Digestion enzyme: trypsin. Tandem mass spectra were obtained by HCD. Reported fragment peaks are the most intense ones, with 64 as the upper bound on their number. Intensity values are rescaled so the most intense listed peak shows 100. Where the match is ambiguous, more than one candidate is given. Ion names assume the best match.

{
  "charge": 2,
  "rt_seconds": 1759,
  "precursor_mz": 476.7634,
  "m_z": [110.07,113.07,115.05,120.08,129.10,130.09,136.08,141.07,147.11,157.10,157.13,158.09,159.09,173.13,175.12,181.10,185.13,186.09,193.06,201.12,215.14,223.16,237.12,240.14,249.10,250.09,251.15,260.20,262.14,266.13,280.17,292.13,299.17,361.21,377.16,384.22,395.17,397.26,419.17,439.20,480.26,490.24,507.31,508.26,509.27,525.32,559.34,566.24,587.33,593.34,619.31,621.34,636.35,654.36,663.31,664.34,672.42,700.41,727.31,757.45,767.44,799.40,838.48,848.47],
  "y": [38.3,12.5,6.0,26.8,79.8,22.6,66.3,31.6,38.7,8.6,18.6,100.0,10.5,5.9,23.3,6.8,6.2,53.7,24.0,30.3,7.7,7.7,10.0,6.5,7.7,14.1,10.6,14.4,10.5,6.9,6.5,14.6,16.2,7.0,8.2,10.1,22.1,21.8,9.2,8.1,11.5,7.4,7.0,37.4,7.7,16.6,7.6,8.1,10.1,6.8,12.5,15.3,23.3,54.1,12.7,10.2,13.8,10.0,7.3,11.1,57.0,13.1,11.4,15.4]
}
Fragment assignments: y1 = 147.11 | y2 = 260.20 | y3 = 397.26 | y4 = 525.32 | y5 = 654.36 | y6 = 767.44 | y6++ = 384.22 | y7 = 838.48 | b2 = 186.09 | b3 = 299.17 | y1-H2O = 129.10 | y1-NH3 = 130.09 | y5-H2O = 636.35 | a2 = 158.09 | int(EQH-H2O) = 377.16 | int(EQH) = 395.17 | int(LEQH) = 508.26 | immonium H = 110.07
Best match: NALEQHIK (very strong)
Modified residues: none; Chemical formula: C41H69N13O13; Theoretical neutral mass: 951.5138 Da; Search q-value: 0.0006; Neutral mass: 951.512 Da; Termini: one end was not made by the enzyme; Order not shown by the fragments: none